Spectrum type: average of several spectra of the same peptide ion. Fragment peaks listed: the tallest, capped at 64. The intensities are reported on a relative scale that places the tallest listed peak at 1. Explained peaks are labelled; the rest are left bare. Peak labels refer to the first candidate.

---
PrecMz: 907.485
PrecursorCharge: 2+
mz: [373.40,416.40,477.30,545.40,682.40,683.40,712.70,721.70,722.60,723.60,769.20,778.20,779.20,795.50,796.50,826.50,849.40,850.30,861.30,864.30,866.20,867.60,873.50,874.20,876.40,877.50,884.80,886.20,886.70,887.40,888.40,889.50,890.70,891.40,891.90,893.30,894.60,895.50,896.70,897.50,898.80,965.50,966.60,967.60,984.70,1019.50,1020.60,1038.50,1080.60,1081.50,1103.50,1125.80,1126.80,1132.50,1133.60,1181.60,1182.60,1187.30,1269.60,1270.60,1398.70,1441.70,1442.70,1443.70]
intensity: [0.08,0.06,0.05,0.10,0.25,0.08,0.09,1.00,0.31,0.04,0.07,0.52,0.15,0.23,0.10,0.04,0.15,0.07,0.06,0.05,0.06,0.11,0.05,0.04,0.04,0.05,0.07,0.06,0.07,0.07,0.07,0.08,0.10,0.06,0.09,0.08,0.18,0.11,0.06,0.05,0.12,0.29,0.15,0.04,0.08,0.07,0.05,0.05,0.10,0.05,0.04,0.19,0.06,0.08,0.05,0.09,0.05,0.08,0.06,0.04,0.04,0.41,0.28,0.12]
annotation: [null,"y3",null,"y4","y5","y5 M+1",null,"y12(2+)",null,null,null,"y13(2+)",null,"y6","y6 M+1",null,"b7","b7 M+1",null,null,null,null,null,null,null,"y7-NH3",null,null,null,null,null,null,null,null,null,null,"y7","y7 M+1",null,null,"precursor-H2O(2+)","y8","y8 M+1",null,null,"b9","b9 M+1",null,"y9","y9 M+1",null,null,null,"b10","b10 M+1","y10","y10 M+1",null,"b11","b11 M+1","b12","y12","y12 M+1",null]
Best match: MKLPYTDAVLHEIQR (very strong, 99%)
Calculated monoisotopic mass: 1812.9556 Da
Intensity explained: 64%
From protein: Cytochrome P450 2C23 (Cyp2c23, P24470)
Residues: 347-361

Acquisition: Sample from Rattus norvegicus. Acquired with CID fragmentation. MS2 resolution: low (0.5 m/z tolerance).